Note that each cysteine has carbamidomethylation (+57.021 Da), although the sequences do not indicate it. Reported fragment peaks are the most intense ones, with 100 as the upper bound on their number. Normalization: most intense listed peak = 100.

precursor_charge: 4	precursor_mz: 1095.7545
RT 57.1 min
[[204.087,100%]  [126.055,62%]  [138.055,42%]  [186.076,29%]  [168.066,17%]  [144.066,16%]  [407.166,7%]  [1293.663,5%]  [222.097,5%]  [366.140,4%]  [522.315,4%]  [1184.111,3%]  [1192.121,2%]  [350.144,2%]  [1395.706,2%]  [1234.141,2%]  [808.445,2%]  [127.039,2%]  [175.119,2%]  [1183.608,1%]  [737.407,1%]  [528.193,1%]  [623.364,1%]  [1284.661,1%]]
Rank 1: LGLSFNSISAVDNGSLANTPHLR, glycosylated (about 1997 Da of glycan, composition uncertain) - 90%
Precursor neutral mass: 4378.989 Da
Peak labels: 138.055 (HexNAc fragment); 144.066 (HexNAc fragment); 168.066 (HexNAc-2H2O); 175.119 (y1); 186.076 (HexNAc-H2O); 204.087 (HexNAc); 366.140 (HexHexNAc); 522.315 (y4); 528.193 (Hex2HexNAc); 623.364 (y5); 737.407 (y6); 808.445 (y7); 1192.121 (Y0++); 1293.663 (Y1++)

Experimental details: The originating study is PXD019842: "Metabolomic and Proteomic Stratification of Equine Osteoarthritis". Source organism: Equus caballus. Synovial fluid from horses with varying osteoarthritis severity was analysed by label-free proteomics, both native and after ProteoMiner depletion. The study aims to find protein markers that stratify osteoarthritis severity. The sample: material: synovial fluid; extract: ProteoMiner depleted. Proteolysis: trypsin. Mass spectrometer: Q Exactive.